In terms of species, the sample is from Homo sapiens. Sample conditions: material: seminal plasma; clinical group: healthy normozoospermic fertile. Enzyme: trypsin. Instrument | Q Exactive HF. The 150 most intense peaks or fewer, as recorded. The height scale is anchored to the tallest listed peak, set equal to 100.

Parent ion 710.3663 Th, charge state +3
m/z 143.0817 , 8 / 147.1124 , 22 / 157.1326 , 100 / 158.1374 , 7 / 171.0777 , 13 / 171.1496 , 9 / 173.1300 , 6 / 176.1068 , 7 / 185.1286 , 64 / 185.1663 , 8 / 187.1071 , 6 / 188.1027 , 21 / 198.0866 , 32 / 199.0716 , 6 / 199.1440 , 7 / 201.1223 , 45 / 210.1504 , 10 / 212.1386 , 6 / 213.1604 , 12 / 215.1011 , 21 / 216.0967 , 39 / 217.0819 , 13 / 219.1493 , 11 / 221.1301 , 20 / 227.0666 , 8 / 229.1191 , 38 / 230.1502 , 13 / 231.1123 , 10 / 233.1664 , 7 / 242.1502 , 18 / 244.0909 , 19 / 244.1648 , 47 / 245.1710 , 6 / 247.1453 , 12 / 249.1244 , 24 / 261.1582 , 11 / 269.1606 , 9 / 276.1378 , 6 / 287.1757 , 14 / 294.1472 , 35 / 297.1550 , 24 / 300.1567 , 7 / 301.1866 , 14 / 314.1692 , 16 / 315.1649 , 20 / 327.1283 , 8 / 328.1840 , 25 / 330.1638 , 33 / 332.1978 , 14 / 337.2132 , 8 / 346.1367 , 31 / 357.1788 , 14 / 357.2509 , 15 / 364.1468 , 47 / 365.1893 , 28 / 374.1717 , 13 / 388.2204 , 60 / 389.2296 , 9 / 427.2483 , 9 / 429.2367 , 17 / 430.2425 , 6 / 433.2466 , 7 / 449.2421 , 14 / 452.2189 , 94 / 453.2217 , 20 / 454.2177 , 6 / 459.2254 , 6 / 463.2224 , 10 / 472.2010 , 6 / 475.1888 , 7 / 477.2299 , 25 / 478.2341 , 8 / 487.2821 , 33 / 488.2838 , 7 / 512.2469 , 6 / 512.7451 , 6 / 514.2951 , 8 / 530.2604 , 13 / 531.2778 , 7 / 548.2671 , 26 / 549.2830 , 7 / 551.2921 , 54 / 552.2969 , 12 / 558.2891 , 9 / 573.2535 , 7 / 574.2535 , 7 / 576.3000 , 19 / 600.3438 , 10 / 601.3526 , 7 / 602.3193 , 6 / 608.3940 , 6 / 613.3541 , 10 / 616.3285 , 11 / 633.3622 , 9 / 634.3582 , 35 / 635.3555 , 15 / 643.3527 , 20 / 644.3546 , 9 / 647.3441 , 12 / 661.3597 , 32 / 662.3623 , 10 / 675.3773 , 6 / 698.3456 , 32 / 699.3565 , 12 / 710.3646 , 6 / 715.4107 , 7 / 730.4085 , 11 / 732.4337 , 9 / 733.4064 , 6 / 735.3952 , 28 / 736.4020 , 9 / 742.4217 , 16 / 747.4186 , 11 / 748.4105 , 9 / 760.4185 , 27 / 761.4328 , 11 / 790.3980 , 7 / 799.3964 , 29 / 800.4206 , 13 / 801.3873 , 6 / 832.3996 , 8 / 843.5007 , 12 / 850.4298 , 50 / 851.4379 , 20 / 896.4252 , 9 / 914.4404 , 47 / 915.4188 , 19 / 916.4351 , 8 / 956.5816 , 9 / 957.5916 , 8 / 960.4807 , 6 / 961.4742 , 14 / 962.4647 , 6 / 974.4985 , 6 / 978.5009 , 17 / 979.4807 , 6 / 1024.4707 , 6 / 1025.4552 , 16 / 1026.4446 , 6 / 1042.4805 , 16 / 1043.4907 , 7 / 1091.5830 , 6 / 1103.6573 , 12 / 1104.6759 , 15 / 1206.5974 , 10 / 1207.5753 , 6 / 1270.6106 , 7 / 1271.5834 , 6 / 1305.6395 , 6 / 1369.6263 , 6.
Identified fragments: 147.1124 y1 +K, 294.1472 y2 +M(ox), 365.1893 y3 +A, 452.2189 y4 +S, 551.2921 y5 +V, 698.3456 y6 +F, 799.3964 y7 +T, 914.4404 y8 +D, 1042.4805 y9 +Q, 1270.6106 y11 +DL, 185.1286 b2 +AL, 332.1978 b3 +F, 433.2466 b4 +T, 548.2671 b5 +D, 661.3597 b6 +L, 760.4185 b7 +V, 230.1502 y2-CH4SO, 276.1378 y2-H2O, 301.1866 y3-CH4SO, 388.2204 y4-CH4SO, 634.3582 y6-CH4SO, 850.4298 y8-CH4SO, 896.4252 y8-H2O, 1024.4707 y9-H2O, 1025.4552 y9-NH3, 1206.5974 y11-CH4SO, 530.2604 b5-H2O, 643.3527 b6-H2O, 742.4217 b7-H2O, 157.1326 a2, 633.3622 a6, 732.4337 a7, 710.3646 precursor+++, 314.1692 internal VVD, 328.1840 internal DLV, 330.1638 internal TDL, 357.1788 internal DLQ, 429.2367 internal TDLV, 463.2224 internal DTFV, 472.2010 internal DLQD, 158.1374 a2 iso1, 430.2425 internal TDLV iso1, 453.2217 y4 iso1, 552.2969 y5 iso1, 635.3555 y6-CH4SO iso1, 644.3546 b6-H2O iso1, 662.3623 b6 iso1, 851.4379 y8-CH4SO iso1, 1043.4907 y9 iso1
Suggested sequence: ALFTDLVVDLQDTFVSAM(ox)K (0.99)
Mods: oxidation on M18 | Molecular formula: C96H153N21O31S | Theoretical neutral mass: 2128.0762 Da | Intensity explained: 47% | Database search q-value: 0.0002 | Source protein: Plasma serine protease inhibitor (SERPINA5, P05154) | Protein's organism: Homo sapiens | Cleavage: one end was not made by the enzyme | Order not shown by the fragments: A1-L2, D9-L10